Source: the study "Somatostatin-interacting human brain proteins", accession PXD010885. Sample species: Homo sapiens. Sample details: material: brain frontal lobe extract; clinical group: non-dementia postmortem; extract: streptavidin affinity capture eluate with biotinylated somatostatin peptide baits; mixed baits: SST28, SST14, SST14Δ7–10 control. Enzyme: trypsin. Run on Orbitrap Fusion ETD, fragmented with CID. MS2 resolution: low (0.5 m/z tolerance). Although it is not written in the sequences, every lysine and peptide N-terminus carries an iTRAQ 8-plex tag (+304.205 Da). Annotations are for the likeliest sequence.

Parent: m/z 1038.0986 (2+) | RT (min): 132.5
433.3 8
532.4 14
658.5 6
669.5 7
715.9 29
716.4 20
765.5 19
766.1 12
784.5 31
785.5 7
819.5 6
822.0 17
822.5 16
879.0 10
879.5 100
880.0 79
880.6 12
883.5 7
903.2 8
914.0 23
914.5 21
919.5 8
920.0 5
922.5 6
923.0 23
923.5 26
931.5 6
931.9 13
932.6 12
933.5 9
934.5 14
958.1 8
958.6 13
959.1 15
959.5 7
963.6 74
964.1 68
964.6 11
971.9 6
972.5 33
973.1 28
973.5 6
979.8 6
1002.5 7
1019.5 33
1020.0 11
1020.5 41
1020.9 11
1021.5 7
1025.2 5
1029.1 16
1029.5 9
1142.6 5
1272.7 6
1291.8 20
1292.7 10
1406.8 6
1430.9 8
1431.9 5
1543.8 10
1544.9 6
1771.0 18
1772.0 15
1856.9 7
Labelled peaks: 433.3 [b2 or y4], 532.4 [b3], 658.5 [b7²⁺], 669.5 [b4], 715.9 [b8²⁺], 765.5 [b9²⁺], 784.5 [b5], 785.5 [b5 iso1], 822.0 [y12²⁺ or b10²⁺], 879.5 [b11²⁺], 883.5 [b6], 923.0 [b12²⁺], 972.5 [b13²⁺], 1029.1 [prec-H2O²⁺], 1291.8 [y9], 1292.7 [y9 iso1], 1406.8 [y10], 1430.9 [b8], 1431.9 [b8 iso1], 1543.8 [y11], 1544.9 [y11 iso1]
Peptide matches:
* GAVHDVKDVLDSVL (0.99)
Modified residues: only the fixed ones | Formula: C78[13C]14H155N23[15N]2O28 | Calculated mass: 2074.1884 Da | Explained intensity: 35% | Bond coverage: 10 of 13 | Protein: Dermcidin (DCD, P81605) | Location: 97-110 | Species: Homo sapiens | Order taken from the database: G1-V3, L10-D11